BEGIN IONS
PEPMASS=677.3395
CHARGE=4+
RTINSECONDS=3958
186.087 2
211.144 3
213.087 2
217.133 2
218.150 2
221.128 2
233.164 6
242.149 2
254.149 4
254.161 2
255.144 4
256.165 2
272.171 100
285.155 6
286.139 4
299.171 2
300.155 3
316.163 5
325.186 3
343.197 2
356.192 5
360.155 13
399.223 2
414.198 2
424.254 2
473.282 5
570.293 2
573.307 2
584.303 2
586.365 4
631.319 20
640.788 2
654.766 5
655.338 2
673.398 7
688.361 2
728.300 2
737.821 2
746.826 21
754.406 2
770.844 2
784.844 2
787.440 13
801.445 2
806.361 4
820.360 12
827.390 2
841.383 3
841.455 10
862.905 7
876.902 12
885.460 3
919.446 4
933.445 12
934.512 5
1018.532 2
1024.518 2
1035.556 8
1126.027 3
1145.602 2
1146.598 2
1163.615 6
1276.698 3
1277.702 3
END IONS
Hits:
1. AIASLVSDEELNPDFILPLPFDPR with a calcium ion in place of two protons (+37.947 Da) (unlocalised) 40%
Measured neutral mass: 2705.329 Da
Ion assignments: 272.171 -> y2 +PR, 631.319 -> y5 +PFD, 316.163 -> y5(2+), 841.455 -> y7 +PL, 1126.027 -> y19(2+), 256.165 -> b3 +AIA, 343.197 -> b4 +S, 254.161 -> y2-H2O, 255.144 -> y2-NH3, 325.186 -> b4-H2O, 360.155 -> int. PDF, 570.293 -> int. PLPFD

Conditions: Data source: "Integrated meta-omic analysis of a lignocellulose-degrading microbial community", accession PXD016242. The sample: organism: SEM1b microbial consortium (Ruminiclostridium thermocellum, Coprothermobacter proteolyticus, Methanothermobacter thermautotrophicus and others); material: cells from culture; medium: spruce cellulose medium; time: 18 h. Protease used: trypsin. Spectra were acquired by HCD fragmentation; the instrument was Q Exactive.